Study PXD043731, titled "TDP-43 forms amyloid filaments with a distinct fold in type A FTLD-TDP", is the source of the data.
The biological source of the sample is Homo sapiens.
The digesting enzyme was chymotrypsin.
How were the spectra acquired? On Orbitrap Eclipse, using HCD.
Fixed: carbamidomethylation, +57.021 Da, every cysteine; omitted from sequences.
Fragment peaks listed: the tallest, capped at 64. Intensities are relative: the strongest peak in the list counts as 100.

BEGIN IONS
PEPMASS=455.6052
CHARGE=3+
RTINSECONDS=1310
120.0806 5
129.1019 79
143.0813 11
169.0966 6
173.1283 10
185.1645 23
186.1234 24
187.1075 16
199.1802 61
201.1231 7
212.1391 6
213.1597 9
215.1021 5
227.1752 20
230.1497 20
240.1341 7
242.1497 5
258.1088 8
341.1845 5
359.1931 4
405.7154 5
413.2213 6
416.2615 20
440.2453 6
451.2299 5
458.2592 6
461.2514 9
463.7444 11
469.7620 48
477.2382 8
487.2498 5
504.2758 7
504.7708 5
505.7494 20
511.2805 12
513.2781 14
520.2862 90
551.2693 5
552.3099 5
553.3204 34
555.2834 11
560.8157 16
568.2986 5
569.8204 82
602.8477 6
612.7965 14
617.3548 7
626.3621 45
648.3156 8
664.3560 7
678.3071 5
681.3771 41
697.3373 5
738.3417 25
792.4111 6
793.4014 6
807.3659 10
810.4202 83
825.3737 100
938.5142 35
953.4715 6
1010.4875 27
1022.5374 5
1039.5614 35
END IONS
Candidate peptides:
1. ILVTKEQHRQL | 0.99
PTMs: none
Chemical formula: C60H105N19O17
Theoretical neutral mass: 1363.7936 Da
Precursor error: +0.1 ppm
Backbone bonds with an ion: 9 of 10
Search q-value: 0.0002
Residues whose order the peaks leave open: R9-Q10
Identified fragments: 173.13 internal VT-CO, 185.16 internal LV-CO, 199.18 a2, 201.12 internal VT, 212.14 internal TK-H2O, 213.16 internal LV, 227.18 b2, 230.15 internal TK, 242.15 y2-H2O, 341.18 internal TKE-H2O, 359.19 internal TKE, 405.72 y6^2, 416.26 y3, 458.26 internal VTKE, 461.25 y7-NH3^2, 469.76 y7^2, 487.25 internal TKEQ, 511.28 y8-H2O^2, 520.29 y8^2, 551.27 internal EQHR, 553.32 y4, 560.82 y9-H2O^2, 569.82 y9^2, 617.35 b10^2, 626.36 y10^2, 664.36 y5-NH3, 681.38 y5, 792.41 y6-H2O, 793.40 y6-NH3, 810.42 y6, 938.51 y7, 1022.54 y8-NH3, 1039.56 y8
Probable co-eluting peptide: AADVGKSGTEREF (3+, m/z 456.22): 143.08 b2, 258.11 b3, 451.23 y3, 738.34 y6, 825.37 y7, 953.47 y8, 1010.49 y9